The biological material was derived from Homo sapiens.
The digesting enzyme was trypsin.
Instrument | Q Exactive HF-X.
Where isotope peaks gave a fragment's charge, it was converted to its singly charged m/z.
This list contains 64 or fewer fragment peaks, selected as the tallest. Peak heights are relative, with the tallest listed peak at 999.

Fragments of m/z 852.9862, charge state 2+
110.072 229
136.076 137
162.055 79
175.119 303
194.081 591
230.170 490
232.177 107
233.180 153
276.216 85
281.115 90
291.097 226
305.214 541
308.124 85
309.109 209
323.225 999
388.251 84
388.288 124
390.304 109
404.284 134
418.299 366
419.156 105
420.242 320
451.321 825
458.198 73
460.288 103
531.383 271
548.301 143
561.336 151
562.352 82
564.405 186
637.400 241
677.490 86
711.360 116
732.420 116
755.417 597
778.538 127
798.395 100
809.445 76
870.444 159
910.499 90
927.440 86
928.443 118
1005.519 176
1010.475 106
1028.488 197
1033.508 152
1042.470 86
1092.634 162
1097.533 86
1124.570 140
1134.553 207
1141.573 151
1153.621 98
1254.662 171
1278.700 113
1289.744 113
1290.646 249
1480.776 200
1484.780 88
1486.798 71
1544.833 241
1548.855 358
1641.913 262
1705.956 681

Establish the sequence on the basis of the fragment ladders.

Charge 2+ and m/z 852.9862 put the neutral mass of the precursor at 1703.958 Da.

The y series goes from the C-terminus, and its starting value is water plus a proton (19.018):
y1 451.321: +432.303 = K(+304.21)
y2 564.405: +113.084 = L/I
y3 677.490: +113.085 = L/I
y4 778.538: +101.048 = T
Mass difference, last y ion to MH+: 926.43 = a gap (residues unknown)

b ions, from the N-terminus, starting at a proton (1.007):
b1 420.242: +419.235 = D with the terminal +304.21
b2 548.301: +128.059 = Q
b3 711.360: +163.059 = Y
b4 798.395: +87.035 = S
b5 927.440: +129.045 = E
b6 1028.488: +101.048 = T
b7 1141.573: +113.085 = L/I
b8 1254.662: +113.089 = L/I
What is left from the last b ion to MH+ less water: 432.29 = K(+304.21)

Assigned peptide [TMTpro]-DQYSETLLK[TMTpro], theoretical mass 1703.959 Da. The masses do not tell L from I, so that choice is not read from the ladders.

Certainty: confident
Assignments: y1 451.32, y2 564.41, y3 677.49, y4 778.54, b1 420.24, b2 548.30, b3 711.36, b4 798.40, b5 927.44, b6 1028.49, b7 1141.57, b8 1254.66, b6-H2O 1010.48, immonium Y 136.08, cleaved tag 305.21